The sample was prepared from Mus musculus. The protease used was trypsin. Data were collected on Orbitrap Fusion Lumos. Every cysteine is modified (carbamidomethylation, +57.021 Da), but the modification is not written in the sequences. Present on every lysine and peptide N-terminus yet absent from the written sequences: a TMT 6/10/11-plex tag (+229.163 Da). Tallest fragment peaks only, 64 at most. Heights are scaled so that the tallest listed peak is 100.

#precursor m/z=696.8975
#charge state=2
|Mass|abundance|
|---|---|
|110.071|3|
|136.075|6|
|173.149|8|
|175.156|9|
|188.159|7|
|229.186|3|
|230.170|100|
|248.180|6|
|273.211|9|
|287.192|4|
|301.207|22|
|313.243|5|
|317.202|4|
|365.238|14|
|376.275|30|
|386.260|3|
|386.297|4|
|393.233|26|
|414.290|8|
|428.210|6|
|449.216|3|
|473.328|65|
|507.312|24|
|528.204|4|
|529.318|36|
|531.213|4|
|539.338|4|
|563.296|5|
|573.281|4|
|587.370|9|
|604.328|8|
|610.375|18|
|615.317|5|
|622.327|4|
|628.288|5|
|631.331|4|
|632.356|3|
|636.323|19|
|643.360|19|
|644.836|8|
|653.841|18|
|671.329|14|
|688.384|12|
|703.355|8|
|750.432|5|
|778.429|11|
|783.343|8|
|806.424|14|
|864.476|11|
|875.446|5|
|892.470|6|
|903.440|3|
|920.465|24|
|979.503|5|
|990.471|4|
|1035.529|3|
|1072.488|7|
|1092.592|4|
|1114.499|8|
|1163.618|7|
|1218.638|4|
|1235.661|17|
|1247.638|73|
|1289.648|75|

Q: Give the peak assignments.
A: 376.275 y1+; 473.328 y2+; 587.370 y3+; 750.432 y4+; 864.476 y5+; 979.503 y6+; 1092.592 y7+; 301.207 b1+; 414.290 b2+; 529.318 b3+; 643.360 b4+; 806.424 b5+; 920.465 b6+; 903.440 b6-NH3+; 273.211 a1+; 386.297 a2+; 778.429 a5+; 892.470 a6+; 688.384 precursor-NH3++; 136.075 immonium Y; 230.170 tag ion

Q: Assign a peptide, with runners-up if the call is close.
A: AIN[Deamidated]NYNPK
Conf.: high
Close rivals: none

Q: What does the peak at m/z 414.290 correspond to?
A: The ion b2+ accounts for m/z 414.290: the first 2 residues (AI), charge 1+.